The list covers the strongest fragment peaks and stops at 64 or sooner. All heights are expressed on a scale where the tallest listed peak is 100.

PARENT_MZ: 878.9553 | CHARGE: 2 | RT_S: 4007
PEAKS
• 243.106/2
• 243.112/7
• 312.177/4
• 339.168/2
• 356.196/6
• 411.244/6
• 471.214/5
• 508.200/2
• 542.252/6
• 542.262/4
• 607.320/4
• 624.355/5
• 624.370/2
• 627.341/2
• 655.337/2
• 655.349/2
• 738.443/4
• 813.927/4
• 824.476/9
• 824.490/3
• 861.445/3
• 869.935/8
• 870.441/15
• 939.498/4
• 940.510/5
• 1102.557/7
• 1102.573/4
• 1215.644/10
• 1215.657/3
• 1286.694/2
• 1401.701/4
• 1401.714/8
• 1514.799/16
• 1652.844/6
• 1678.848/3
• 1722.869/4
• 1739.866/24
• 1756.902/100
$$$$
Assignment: NQLN(+0.98)ALYDSLNVVHR
Conf.: 99%
Modified residues: deamidation on N4
Elemental formula: C76H121N23O25
Error: +3.2 ppm
Matched intensity: 75%
Backbone bonds with an ion: 10 of 14
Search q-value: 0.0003
Residues whose order the peaks leave open: N1-Q2, S9-L10, N11-V12, H14-R15
Annotated peaks: 1756.902 [precursor] | 1514.799 [y13] | 870.441 [precursor-NH3^2] | 1215.644 [y10] | 824.476 [y7] | 869.935 [precursor-H2O^2] | 1401.714 [y12] | 243.112 [b2] | 1102.557 [y9] | 542.252 [b5] | 411.244 [y3] | 356.196 [b3] | 624.355 [y5] | 471.214 [b4] | 312.177 [y2] | 607.320 [y5-NH3] | 939.498 [y8] | 339.168 [b3-NH3] | 655.337 [b6] | 1286.694 [y11] | 627.341 [a6]

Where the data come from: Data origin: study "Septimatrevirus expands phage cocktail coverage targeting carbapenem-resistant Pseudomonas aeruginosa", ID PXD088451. Protein cleavage by trypsin. These spectra were measured on timsTOF HT.